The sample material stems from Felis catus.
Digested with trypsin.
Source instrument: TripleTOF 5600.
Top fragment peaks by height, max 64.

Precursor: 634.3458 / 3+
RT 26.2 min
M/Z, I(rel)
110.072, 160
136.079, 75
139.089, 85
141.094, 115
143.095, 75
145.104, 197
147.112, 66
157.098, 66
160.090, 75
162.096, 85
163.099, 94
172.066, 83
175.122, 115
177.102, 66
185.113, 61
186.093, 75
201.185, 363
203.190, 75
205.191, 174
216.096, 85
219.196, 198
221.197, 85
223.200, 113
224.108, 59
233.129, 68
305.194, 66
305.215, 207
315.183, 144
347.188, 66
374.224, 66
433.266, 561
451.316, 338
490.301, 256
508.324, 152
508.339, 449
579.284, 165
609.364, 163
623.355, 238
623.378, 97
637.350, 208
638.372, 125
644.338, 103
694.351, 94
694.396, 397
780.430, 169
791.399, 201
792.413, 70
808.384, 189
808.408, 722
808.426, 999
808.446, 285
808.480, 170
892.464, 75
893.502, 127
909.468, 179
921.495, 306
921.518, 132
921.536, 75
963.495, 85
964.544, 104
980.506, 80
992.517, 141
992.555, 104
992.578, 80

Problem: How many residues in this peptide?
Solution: The peptide has 13 residues.

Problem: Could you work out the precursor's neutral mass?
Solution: 1900.016 Da. Working: subtract the proton mass 1.00728 from the m/z, then multiply by 3.

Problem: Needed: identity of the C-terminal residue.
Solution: Lysine (K).

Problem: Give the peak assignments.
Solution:
808.43,b5
433.27,b1
508.34,y2
694.40,b4
451.32,y1
808.45,y5
490.30,b2
637.35,b3
305.22,intact tag
791.40,b5-NH3
780.43,a5
609.36,a3
921.52,b6
992.56,b7
623.38,y3
963.50,y7-NH3
892.46,y6-NH3

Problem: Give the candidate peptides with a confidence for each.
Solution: (+304.21)-QGFGNIATNADGK(+304.21) 0.99

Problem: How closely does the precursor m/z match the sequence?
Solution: The theoretical value, m/z 634.3494, yields a relative error of -5.7 ppm.

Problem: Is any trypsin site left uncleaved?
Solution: There are none.

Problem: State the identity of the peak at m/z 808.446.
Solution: The peak at m/z 808.446 is y5: the last 5 residues (NADGK), charge 1+.